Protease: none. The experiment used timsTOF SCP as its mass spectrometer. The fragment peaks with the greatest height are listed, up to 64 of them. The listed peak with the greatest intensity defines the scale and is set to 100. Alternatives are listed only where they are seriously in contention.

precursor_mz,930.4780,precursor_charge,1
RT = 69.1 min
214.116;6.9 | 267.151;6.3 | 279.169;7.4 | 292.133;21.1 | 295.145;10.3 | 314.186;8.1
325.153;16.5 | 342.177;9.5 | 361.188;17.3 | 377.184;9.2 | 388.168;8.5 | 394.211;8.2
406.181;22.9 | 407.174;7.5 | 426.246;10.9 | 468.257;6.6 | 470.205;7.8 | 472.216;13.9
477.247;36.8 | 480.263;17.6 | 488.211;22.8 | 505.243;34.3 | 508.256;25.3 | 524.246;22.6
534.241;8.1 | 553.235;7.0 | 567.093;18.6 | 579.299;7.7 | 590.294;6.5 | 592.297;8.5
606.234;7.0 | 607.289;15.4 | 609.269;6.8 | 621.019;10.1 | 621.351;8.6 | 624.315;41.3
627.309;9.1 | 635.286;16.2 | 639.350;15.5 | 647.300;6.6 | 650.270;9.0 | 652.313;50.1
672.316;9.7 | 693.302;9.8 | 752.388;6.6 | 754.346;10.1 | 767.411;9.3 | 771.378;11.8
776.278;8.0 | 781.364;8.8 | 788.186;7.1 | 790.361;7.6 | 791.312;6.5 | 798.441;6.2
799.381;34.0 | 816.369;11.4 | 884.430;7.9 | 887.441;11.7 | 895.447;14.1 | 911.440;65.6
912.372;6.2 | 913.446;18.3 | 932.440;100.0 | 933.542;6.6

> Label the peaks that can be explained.
279.169 y2 | 426.246 y3 | 639.350 y6 | 767.411 y7 | 292.133 b2 | 406.181 b4 | 505.243 b5 | 652.313 b6 | 799.381 b7 | 388.168 b4-H2O | 488.211 b5-NH3 | 635.286 b6-NH3 | 781.364 b7-H2O | 477.247 a5 | 624.315 a6 | 771.378 a7 | 913.446 parent-NH3 | 214.116 int. GGV | 342.177 int. QGGV | 361.188 int. GGVF | 394.211 int. VFF

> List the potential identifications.
YQGGVFFL
ID confidence: 99%

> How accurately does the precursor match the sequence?
A theoretical m/z of 930.4720 puts the error at +6.5 ppm.

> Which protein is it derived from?
Ubiquitin-conjugating enzyme E2 D1 (UBE2D1, P51668), residues 45 to 52; it is shared, with other genes numbering 3.

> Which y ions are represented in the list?
y2, y3, y6 and y7.

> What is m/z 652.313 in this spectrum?
The peak at m/z 652.313 comes from b6, that is, the first 6 residues (YQGGVF), charge 1+.